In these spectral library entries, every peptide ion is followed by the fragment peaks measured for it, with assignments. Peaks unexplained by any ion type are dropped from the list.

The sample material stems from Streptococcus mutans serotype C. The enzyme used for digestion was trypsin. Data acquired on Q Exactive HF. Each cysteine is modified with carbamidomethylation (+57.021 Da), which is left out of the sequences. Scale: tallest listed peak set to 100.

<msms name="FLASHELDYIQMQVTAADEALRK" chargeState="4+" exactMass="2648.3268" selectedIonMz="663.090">
<productMz>200.139 232.111 233.165 242.150 260.106 261.159 303.214 359.174 388.163 401.724 416.296 425.178 437.243 487.337 487.766 495.220 528.292 537.302 556.286 592.324 592.820 601.331 616.378 666.850 685.330 721.875 722.370 730.880 731.400 802.441 873.478 895.429 913.440 974.526 1048.511 1058.494 1073.593 1076.503 1184.629 1189.584 1201.652 1317.635 1332.693</productMz>
<rel_int>7 6 38 9 33 10 5 6 10 5 5 10 6 12 14 6 5 9 5 9 14 8 27 15 13 17 26 9 34 45 48 5 58 100 14 12 53 72 8 17 21 6 11</rel_int>
<assignment>"y3-NH3^2" "internal-QM-CO" "a2" "internal-IQ" "internal-QM" "b2" "y2" "internal-MQV" "internal-QMQ" "y7^2" "y3" "internal-ASHE" "y8^2" "y4" "y9^2" "internal-HELD" "y10-H2O^2" "y10^2" "b5" "y11-H2O^2" "y11-NH3^2" "y11^2" "y5" "y12^2" "b6" "y13-H2O^2" "y13-NH3^2" "y13^2" "y6" "y7" "y8" "b8-H2O" "b8" "y9" "a9" "b9-H2O" "y10" "b9" "y11-NH3" "b10" "y11" "b11" "y12"</assignment>
</msms>
Estimated probability: 99%

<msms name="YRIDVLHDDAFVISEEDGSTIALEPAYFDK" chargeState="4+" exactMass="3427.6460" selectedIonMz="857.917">
<productMz>259.091 262.139 332.158 409.206 548.283 564.279 572.271 594.255 599.793 600.297 673.333 722.863 740.359 760.433 779.399 813.911 851.386 869.398 982.487 1053.521 1123.019 1557.798</productMz>
<rel_int>7 6 8 8 6 18 9 11 24 30 43 54 100 8 25 9 9 21 33 60 9 8</rel_int>
<assignment>"internal-EE" "y2" "internal-PAY" "y3" "b4" "b9^2" "y4" "internal-PAYFD" "b10^2" "b10^2+i" "b11^2" "b12^2" "y6" "b6" "b13^2" "b14-H2O^2" "y7-H2O" "y7" "y8" "y9" "b20-H2O^2" "b13"</assignment>
</msms>
Estimated probability: 99%

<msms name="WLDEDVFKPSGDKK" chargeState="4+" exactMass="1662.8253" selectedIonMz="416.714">
<productMz>120.081 129.102 130.086 147.113 159.092 187.108 257.197 272.175 275.208 300.170 316.175 342.092 357.140 360.103 380.221 447.256 453.755 459.171 485.235 534.289 560.806 613.330 616.320 631.340 682.836 759.436 906.505</productMz>
<rel_int>22 100 7 10 39 9 4 13 19 4 5 2 15 11 4 5 5 2 17 8 3 11 2 78 4 8 6</rel_int>
<assignment>"imm. F" "y1-H2O" "y1-NH3" "y1" "imm. W" "y3-NH3^2" "y2-H2O" "a2" "y2" "b2" "y6^2" "internal-DED-H2O" "internal-PSGD" "internal-DED" "y7^2" "y4" "y8^2" "internal-DEDV" "internal-PSGDK" "y5" "y10^2" "y6-H2O" "y11-H2O^2" "y6" "y12^2" "y7" "y8"</assignment>
</msms>
Estimated probability: 99%